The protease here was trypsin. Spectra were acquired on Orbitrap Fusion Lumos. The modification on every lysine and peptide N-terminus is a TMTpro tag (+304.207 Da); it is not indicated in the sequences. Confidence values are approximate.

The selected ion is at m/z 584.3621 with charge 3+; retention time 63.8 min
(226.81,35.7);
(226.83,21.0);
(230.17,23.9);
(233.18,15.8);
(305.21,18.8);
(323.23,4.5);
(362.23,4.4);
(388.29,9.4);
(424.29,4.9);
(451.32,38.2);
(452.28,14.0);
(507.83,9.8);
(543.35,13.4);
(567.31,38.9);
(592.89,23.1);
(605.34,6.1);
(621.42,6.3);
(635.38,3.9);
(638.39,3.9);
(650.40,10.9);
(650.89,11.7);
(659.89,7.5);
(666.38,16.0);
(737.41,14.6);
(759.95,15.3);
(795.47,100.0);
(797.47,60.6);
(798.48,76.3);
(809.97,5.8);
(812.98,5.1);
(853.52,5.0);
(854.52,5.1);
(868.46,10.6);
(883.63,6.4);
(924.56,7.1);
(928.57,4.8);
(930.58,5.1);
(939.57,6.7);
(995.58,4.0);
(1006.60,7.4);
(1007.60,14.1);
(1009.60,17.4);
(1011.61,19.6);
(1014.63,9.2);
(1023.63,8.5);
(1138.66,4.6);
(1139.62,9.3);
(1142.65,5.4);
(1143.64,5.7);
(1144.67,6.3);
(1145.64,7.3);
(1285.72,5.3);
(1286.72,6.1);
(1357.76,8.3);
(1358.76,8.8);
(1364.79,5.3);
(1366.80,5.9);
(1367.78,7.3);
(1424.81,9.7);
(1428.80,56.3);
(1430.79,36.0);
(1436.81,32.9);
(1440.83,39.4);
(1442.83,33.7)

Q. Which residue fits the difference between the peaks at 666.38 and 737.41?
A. The gap equals 71.03 and corresponds to alanine (A), which has a residue mass of 71.04.

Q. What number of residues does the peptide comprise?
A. It contains 7 residues.

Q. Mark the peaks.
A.
mz,ion
451.32,y1 +K
883.63,y2 +K
507.83,y3(2+) +M
543.35,y4(2+) +A
592.89,y5(2+) +V
650.40,y6(2+) +D
452.28,b1 +F
567.31,b2 +D
666.38,b3 +V
737.41,b4 +A
868.46,b5 +M
650.89,b6(2+) +K
424.29,a1
638.39,a3
635.38,int AMK
305.21,tag ion

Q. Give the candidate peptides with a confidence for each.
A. FDVAMKK - 0.99

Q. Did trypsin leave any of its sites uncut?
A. Cleavage did not occur after K6; the total is 1.

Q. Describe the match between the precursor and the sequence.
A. +0.7 ppm, based on a calculated m/z of 584.3617.

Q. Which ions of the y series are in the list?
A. y1, y2, y3, y4, y5 and y6.